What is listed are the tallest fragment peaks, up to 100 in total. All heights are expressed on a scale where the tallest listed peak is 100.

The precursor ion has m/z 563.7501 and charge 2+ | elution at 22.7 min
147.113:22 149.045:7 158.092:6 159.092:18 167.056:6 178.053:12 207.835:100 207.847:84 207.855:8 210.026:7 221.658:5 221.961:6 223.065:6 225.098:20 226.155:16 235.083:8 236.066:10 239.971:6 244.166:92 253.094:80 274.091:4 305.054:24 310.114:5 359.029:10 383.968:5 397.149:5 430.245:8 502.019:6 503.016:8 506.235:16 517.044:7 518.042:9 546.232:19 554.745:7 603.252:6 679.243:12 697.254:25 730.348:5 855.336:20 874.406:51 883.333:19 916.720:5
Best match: DHGSENGWPK (99%)
Elemental formula: C48H67N15O17
Precursor error: +1.5 ppm
Share of listed intensity explained: 54%
Bond coverage: 7 of 9
Species: Mus musculus
Precursor neutral mass: 1125.486 Da
Specificity: one end was not made by the enzyme
Order not fixed by the main ion series: E5-G7
Peak assignments: y1 (147.113), Imm-W (159.092), a2 (225.098), y2-H2O (226.155), b2-H2O (235.083), y2 (244.166), b2 (253.094), b3 (310.114), b4 (397.149), y3 (430.245), y9²⁺ (506.235), p-H2O²⁺ (554.745), b7-H2O (679.243), b7 (697.254), y6 (730.348), a8 (855.336), y8 (874.406), b8 (883.333)

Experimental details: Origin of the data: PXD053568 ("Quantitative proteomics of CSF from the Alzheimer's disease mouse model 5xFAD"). organism=Mus musculus. Experimental condition: material: cerebrospinal fluid. Peptides were produced with trypsin as the protease. The instrument was Q Exactive HF, and the fragmentation method was HCD.